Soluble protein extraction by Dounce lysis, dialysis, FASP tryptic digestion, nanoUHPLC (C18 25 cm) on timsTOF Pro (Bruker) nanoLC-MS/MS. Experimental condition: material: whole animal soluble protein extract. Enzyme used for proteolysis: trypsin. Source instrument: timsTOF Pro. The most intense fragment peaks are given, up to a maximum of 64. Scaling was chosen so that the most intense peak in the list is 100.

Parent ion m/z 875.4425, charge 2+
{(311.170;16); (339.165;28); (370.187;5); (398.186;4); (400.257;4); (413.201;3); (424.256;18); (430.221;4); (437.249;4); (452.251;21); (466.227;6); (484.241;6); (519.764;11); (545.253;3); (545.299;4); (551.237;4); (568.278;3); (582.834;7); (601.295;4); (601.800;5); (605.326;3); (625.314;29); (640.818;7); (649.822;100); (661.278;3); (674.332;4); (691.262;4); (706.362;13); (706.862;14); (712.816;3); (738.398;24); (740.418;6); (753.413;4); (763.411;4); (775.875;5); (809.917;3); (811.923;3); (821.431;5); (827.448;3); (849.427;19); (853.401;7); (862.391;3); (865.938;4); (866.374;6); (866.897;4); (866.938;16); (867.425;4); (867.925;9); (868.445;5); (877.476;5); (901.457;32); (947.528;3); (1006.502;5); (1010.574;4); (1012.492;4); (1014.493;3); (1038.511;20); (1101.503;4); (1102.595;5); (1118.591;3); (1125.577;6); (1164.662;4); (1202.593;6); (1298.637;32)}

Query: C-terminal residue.
Arginine, R.

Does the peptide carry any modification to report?
The answer is yes: cyclisation to pyroglutamate on the N-terminus.

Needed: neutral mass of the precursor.
1748.870 Da. Working: subtract the proton mass 1.00728 from the m/z, then multiply by 2.

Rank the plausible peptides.
[-17.0265]-QNILPYHYLGMVYR (confidence 99%)

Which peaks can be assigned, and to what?
437.249: y3
625.314: y5
738.398: y6
901.457: y7
1038.511: y8
519.764: y8^2
601.295: y9^2
1298.637: y10
649.822: y10^2
706.362: y11^2
339.165: b3
452.251: b4
849.427: b7
1012.492: b8
1125.577: b9
706.862: b12^2
311.170: a3
424.256: a4
821.431: a7
866.938: precursor-NH3^2
674.332: internal PYHYL
601.800: y9^2 13C

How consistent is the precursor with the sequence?
The computed m/z is 875.4427; the error is therefore -0.2 ppm.